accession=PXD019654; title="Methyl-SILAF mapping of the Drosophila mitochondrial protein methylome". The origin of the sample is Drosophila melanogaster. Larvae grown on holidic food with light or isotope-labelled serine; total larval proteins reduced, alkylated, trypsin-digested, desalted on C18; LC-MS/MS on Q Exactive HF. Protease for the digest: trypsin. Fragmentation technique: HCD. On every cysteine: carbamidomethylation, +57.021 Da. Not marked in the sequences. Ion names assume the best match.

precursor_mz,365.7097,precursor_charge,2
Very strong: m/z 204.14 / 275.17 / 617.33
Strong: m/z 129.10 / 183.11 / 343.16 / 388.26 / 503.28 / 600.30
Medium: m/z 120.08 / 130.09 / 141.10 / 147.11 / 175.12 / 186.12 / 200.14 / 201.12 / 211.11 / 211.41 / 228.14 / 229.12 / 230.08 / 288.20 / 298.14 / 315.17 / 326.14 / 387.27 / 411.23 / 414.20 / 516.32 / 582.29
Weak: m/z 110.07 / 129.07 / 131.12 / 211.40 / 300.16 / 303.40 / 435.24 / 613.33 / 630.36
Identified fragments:
int(AG): 129.07
y1-H2O: 129.10
y1-NH3: 130.09
y1: 147.11
y2-H2O: 186.12
a2: 200.14
int(DL-CO): 201.12
y2: 204.14
b2-NH3: 211.11
b2: 228.14
int(DL): 229.12
int(ND): 230.08
y3: 275.17
int(DLA): 300.16
a3: 315.17
b3-NH3: 326.14
b3: 343.16
y4: 388.26
int(NDLA): 414.20
y5: 503.28
y6-NH3: 600.30
y6: 617.33
Proposed sequence: LNDLAGK 99%
PTMs: none
Error: +3.8 ppm
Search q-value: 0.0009
Stretches of unproven order: none